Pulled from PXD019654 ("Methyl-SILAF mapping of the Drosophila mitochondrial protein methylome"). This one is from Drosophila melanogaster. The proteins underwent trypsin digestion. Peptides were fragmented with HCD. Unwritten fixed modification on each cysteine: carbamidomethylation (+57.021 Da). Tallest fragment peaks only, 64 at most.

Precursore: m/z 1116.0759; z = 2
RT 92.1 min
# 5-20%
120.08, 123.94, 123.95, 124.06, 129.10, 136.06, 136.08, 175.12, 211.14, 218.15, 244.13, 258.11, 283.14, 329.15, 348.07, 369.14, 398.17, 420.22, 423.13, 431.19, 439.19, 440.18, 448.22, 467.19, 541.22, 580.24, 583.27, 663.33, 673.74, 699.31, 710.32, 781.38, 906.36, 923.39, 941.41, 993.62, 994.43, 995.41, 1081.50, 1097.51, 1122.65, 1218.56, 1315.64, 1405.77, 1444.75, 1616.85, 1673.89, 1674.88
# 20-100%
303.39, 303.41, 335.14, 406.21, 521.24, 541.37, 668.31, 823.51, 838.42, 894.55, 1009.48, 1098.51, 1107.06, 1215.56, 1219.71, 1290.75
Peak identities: 129.10 (y1-18), 211.14 (internal PL), 218.15 (y2), 258.11 (b2), 283.14 (internal APN), 329.15 (b3), 369.14 (b4-17), 398.17 (internal PNDA), 439.19 (b5-18), 440.18 (b5-17), 541.22 (b6-17), 541.37 (y5), 823.51 (y8), 894.55 (y9), 923.39 (b10-18), 941.41 (b10), 993.62 (y10), 994.43 (b11-18), 995.41 (b11-17), 1107.06 (precursor-18^2+), 1122.65 (y11), 1219.71 (y12), 1290.75 (y13), 1405.77 (y14), 1616.85 (y16), 1673.89 (y17)
Matches:
1) QEAGATGPNDAPEVAPNAPLLAK, secure, 99%
Molecular formula: C96H155N27O34
Error: +6.4 ppm
Intensity explained: 46%
Bond coverage: 13 of 22
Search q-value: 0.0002
Protein's organism: Drosophila melanogaster
Precursor neutral mass: 2230.137 Da
Order not shown by the fragments: Q1-E2, G4-T6, P8-N9, P16-A18, P19-L21, A22-K23